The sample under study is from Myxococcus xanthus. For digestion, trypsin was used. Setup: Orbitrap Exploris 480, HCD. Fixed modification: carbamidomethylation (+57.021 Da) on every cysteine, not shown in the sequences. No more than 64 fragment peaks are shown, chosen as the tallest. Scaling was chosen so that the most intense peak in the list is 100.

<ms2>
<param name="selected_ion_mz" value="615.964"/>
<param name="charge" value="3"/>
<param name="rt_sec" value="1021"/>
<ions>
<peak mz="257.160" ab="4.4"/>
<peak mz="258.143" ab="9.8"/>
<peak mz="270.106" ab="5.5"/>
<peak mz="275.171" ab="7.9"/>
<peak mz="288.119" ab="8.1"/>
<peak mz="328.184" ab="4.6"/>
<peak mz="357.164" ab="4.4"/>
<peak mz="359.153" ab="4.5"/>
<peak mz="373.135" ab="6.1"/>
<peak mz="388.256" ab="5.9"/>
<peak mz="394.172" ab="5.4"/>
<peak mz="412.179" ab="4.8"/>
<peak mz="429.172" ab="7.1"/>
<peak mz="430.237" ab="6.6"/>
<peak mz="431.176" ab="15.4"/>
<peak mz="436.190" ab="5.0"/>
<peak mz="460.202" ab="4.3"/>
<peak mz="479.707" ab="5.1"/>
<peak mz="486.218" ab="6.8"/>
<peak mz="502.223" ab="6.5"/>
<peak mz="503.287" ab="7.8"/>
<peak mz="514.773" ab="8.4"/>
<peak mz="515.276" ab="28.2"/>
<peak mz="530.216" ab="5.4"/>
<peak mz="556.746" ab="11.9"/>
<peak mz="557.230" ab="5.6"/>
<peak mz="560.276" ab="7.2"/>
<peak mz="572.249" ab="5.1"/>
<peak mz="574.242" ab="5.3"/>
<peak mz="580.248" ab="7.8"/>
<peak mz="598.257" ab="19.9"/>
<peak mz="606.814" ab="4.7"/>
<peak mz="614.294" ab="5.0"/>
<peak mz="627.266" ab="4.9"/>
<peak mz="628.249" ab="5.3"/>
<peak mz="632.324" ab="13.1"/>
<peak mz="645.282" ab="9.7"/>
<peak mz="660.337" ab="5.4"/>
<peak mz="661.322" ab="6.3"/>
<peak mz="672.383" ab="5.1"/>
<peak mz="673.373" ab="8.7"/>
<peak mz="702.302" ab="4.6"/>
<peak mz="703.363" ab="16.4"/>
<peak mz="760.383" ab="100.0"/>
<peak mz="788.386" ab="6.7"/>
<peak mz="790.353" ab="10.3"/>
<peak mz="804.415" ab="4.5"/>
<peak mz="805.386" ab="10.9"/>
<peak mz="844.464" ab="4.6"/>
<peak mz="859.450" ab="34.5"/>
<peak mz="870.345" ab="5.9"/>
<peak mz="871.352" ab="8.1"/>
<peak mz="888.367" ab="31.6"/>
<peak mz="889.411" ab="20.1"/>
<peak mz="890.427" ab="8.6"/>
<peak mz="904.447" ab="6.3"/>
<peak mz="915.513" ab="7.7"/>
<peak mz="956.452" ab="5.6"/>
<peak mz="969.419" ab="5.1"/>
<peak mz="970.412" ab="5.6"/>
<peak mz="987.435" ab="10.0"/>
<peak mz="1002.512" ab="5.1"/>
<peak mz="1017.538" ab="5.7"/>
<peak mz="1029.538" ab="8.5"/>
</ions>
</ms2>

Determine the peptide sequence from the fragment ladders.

The precursor, m/z 615.964 with charge state 3+, has neutral mass 1844.870 Da.

From a start of water plus a proton (19.018), the y ions read from the C-terminal end:
y2 275.171: +256.153 = a gap that may be K + Q (this step gives no order)
y3 388.256: +113.085 = L/I
y4 503.287: +115.031 = D
y5 632.324: +129.037 = E
y6 703.363: +71.039 = A
y7 760.383: +57.020 = G
y8 859.450: +99.067 = V
Gap from the last y ion to MH+: 986.43 = residues left unassigned

Here is the b series, read from the N-terminus and starting from a proton (1.007):
b 288.119: +287.112 = a gap that may be T + W (this step gives no order)
b 359.153: +71.034 = A
b 460.202: +101.049 = T
b 574.242: +114.040 = N
b 645.282: +71.040 = A
b 702.302: +57.020 = G
b 888.367: +186.065 = a gap that may be W, or A + D, or E + G (this step gives no order)
b 987.435: +99.068 = V

Partial sequence: [287.112]ATNAG[186.065]VVGAEDL[256.153]. Read L as L or I.

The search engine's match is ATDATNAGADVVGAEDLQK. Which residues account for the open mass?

ATD accounts for the 287.112 gap (calc. 287.112).
AD accounts for the 186.065 gap (calc. 186.064).
QK accounts for the 256.153 gap (calc. 256.154).
The whole peptide comes to 1844.875 Da, against 1844.870 measured.

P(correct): 0.99
Fragment annotation: 275.171 is y2; 388.256 is y3; 503.287 is y4; 632.324 is y5; 703.363 is y6; 760.383 is y7; 859.450 is y8; 288.119 is b3; 359.153 is b4; 460.202 is b5; 574.242 is b6; 645.282 is b7; 702.302 is b8; 888.367 is b10; 987.435 is b11; 257.160 is y2-H2O; 258.143 is y2-NH3; 270.106 is b3-H2O; 627.266 is b7-H2O; 628.249 is b7-NH3; 871.352 is b10-NH3; 969.419 is b11-H2O; 970.412 is b11-NH3; 373.135 is internal GAED; 486.218 is internal EDLQ